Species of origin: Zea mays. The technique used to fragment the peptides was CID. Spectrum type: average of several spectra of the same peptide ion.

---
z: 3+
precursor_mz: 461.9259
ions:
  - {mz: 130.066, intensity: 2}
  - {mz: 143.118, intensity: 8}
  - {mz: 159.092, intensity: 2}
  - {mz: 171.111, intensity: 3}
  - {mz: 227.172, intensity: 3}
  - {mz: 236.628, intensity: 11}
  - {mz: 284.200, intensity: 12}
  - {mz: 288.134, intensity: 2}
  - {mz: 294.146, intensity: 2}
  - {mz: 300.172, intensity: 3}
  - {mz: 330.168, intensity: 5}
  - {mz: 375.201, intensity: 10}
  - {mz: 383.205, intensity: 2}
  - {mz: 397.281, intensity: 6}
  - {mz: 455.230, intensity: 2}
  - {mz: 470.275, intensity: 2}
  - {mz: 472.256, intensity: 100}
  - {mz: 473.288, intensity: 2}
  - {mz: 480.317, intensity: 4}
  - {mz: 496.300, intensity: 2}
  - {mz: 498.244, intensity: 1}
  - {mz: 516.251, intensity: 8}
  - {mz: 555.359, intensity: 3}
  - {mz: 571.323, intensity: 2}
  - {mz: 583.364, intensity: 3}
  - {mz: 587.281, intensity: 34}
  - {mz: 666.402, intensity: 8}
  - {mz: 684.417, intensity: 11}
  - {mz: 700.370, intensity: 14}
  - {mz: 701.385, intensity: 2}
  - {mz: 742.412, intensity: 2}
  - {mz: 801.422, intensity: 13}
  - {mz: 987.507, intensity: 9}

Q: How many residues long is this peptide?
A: It contains 12 residues.

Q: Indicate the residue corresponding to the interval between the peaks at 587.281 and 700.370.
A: Spacing 113.089 -> leucine or isoleucine (L/I), residue mass 113.084.

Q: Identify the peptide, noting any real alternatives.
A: AVILWTLDPAER
P(correct): 0.99

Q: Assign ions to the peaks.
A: 143.12 = a2, 159.09 = W immonium, 171.11 = b2, 236.63 = y4^2, 284.20 = b3, 288.13 = int. WT, 294.15 = y5^2, 300.17 = int. LW, 330.17 = int. TLD, 375.20 = y3, 397.28 = b4, 455.23 = y4-NH3, 472.26 = y4, 516.25 = int. WTLD, 583.36 = b5, 587.28 = y5, 666.40 = b6-H2O, 684.42 = b6, 700.37 = y6, 701.39 = y6+i, 801.42 = y7, 987.51 = y8

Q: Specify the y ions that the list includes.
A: y3, y4, y5, y6, y7 and y8.